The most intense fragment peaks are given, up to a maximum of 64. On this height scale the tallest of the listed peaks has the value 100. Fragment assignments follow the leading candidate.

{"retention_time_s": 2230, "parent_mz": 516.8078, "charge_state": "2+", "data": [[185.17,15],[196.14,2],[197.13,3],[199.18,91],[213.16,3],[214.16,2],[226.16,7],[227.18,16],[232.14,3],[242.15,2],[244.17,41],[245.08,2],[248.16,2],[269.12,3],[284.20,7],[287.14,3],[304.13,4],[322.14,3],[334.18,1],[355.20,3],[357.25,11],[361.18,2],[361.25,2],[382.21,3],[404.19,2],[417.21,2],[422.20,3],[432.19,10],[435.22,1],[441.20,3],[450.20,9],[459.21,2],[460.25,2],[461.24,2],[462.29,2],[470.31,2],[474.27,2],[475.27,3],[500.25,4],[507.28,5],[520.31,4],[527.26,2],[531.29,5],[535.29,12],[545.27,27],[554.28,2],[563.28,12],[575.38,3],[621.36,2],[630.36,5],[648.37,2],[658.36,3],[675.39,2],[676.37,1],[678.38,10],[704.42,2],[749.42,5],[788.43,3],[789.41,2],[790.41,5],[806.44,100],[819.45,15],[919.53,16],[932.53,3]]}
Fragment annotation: 244.17: y2, 357.25: y3, 520.31: y4, 621.36: y5, 678.38: y6, 749.42: y7, 806.44: y8, 919.53: y9, 227.18: b2, 284.20: b3, 676.37: b7, 226.16: y2-H2O, 788.43: y8-H2O, 789.41: y8-NH3, 658.36: b7-H2O, 199.18: a2, 648.37: a7, 242.15: internal IGA, 287.14: internal GAGT, 304.13: internal GTY-H2O, 322.14: internal GTY, 435.22: internal GTYL
Suggested sequence: IIGAGTYLPK, 0.99
PTMs: none
Molecular formula: C49H81N11O13
Calculated monoisotopic mass: 1031.6015 Da
Error: -0.5 ppm
Share of listed intensity explained: 63%
Backbone bonds with an ion: 8 of 9
Organism: Chlorobaculum tepidum
Neutral mass: 1031.601 Da

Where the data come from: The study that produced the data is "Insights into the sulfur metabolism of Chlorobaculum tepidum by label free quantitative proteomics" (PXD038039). The material is from Chlorobaculum tepidum TLS. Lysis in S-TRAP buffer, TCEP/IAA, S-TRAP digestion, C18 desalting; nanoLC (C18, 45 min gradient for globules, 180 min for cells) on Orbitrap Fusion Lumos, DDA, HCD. Cleavage enzyme: trypsin. Peptides were fragmented with HCD.